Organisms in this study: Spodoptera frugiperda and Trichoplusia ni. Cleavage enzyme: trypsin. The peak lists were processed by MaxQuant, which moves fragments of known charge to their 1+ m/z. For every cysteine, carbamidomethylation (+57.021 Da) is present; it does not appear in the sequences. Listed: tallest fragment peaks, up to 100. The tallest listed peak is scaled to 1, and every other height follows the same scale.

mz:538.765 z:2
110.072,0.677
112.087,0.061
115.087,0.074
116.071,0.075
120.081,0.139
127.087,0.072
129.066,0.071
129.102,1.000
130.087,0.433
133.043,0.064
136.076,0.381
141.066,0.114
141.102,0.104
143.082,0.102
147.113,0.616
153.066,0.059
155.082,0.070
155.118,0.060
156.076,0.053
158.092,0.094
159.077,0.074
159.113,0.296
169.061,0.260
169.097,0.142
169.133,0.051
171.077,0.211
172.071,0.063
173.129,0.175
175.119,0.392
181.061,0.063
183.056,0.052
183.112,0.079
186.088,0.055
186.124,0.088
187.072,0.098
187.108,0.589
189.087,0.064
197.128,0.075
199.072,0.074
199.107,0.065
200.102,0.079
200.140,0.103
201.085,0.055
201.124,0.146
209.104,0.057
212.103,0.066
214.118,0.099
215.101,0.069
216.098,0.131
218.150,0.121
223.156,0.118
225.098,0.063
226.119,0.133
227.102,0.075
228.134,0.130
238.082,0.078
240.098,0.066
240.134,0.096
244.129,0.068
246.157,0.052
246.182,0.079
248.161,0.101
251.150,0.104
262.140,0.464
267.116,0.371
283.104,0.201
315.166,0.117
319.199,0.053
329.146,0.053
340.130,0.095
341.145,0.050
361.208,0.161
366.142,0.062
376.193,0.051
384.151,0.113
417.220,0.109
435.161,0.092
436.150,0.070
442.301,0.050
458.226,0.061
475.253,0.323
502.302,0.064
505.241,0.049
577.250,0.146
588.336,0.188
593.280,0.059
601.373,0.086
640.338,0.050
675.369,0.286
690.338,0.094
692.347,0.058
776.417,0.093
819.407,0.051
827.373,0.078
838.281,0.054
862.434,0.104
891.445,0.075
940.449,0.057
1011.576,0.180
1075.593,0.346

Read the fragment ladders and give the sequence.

The precursor at m/z 538.765 with charge 2+ has a neutral mass of 1075.515 Da.

The y ladder begins at 19.018 (water plus a proton) and is read from the C-terminus:
y1 147.113: +128.095 = K
y2 262.140: +115.027 = D
y3 361.208: +99.068 = V
y4 475.253: +114.045 = N
y5 588.336: +113.083 = L/I
y6 675.369: +87.033 = S
y7 776.417: +101.048 = T
From the last y ion up to MH+: 300.11 = a mass that would fit H + Y, or N + W

Sequence with mass gaps: {300.11}TSLNVDK. Mass does not tell L from I, so L stands for either.

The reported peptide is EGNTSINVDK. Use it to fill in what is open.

EGN weighs 300.107, for the gap of 300.11.
The peptide's calculated mass is 1075.515 Da.

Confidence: almost certain, 99%
Fragment annotation:
- 129.102: y1-H2O
- 130.087: y1-NH3
- 147.113: y1
- 159.077: a2
- 169.061: b2-H2O
- 187.072: b2
- 244.129: y2-H2O
- 262.140: y2
- 283.104: b3-H2O
- 315.166: int(SIN)
- 329.146: int(NVD)
- 361.208: y3
- 384.151: b4-H2O
- 458.226: y4-NH3
- 475.253: y4
- 588.336: y5
- 675.369: y6
- 776.417: y7